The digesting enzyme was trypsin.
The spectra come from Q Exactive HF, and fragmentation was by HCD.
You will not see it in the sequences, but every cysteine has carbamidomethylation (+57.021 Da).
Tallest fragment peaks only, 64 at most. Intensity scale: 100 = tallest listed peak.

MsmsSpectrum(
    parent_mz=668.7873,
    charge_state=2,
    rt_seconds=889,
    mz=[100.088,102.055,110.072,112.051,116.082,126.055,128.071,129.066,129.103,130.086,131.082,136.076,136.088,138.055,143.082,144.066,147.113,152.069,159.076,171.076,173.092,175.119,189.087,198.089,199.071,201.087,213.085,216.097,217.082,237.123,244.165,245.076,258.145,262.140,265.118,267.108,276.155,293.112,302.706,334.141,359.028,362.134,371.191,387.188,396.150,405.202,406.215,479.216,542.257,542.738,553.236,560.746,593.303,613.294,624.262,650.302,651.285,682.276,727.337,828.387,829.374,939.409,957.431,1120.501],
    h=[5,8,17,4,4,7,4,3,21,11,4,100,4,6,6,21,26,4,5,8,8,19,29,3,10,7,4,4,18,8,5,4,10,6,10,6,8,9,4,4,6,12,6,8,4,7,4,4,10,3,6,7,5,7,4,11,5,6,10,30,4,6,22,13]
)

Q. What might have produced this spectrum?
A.
- DTYETNAHEEK | 99%

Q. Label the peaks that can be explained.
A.
147.113 y1
276.155 y2
405.202 y3
542.257 y4
613.294 y5
727.337 y6
828.387 y7
957.431 y8
479.216 y8(2+)
1120.501 y9
560.746 y9(2+)
217.082 b2
129.103 y1-18
130.086 y1-17
258.145 y2-18
387.188 y3-18
939.409 y8-18
199.071 b2-18
362.134 b3-18
189.087 a2
198.089 int TN-18
216.097 int TN
237.123 int TY-28
265.118 int TY
267.108 int HE
293.112 int YE
396.150 int HEE
102.055 imm. E
110.072 imm. H
136.076 imm. Y

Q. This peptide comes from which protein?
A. RRM domain-containing protein (rbm-28, O62325, Caenorhabditis elegans), residues 176 to 186.

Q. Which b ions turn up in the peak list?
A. b2.